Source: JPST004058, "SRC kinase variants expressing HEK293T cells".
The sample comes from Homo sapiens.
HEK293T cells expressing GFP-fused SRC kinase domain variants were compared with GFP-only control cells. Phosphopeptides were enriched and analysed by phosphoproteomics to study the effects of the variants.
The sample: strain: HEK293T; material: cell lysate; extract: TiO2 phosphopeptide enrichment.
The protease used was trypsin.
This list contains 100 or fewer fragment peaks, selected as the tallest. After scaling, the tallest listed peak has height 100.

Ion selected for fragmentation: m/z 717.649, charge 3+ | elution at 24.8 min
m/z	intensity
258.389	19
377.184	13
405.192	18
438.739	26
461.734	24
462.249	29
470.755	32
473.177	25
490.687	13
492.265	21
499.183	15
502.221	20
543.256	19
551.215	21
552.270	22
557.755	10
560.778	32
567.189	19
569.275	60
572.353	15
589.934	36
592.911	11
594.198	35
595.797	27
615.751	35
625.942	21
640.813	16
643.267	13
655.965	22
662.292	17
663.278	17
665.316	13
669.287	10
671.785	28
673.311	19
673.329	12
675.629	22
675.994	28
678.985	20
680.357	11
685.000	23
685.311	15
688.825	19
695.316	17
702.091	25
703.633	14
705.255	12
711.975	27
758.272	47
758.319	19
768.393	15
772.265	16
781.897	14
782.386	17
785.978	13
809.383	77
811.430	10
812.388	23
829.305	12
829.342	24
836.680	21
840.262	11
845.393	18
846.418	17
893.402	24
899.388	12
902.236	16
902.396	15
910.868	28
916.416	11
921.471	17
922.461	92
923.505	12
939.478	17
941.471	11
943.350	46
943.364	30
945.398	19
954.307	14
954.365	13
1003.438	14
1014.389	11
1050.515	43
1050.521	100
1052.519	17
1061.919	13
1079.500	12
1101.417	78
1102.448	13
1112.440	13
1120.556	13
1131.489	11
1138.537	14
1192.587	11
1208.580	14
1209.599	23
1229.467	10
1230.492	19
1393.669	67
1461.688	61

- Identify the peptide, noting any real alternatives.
  IHVSDQELQSANAS(ph)VDDSR [0.90]; alternatively IHVSDQELQSANASVDDS(ph)R [0.10]
Same sequence; the site is what is uncertain.

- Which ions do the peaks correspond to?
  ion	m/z
b7^2	405.192
b8^2	461.734
y9-NH3^2	499.183
y10-H3PO4^2	502.221
y10^2	551.215
b5	552.270
b10^2	569.275
b11-H2O^2	595.797
y12-NH3^2	663.278
y12^2	671.785
b13-NH3^2	688.825
prec-NH3^3	711.975
y6	758.272
b7	809.383
y7	829.305
y9-H3PO4	916.416
b8	922.461
y8	943.350
b17^2	945.398
y10-H3PO4	1003.438
y9	1014.389
b9	1050.521
y10	1101.417
y11-H3PO4	1131.489
b11	1208.580
y11	1229.467
b13	1393.669

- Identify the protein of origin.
  Ubiquitin-like modifier-activating enzyme 1 (UBA1, P22314), residues 807 to 825.

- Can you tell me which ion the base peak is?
  The peak at m/z 1050.521 is the ion b9, which here means the first 9 residues (IHVSDQELQ), charge 1+.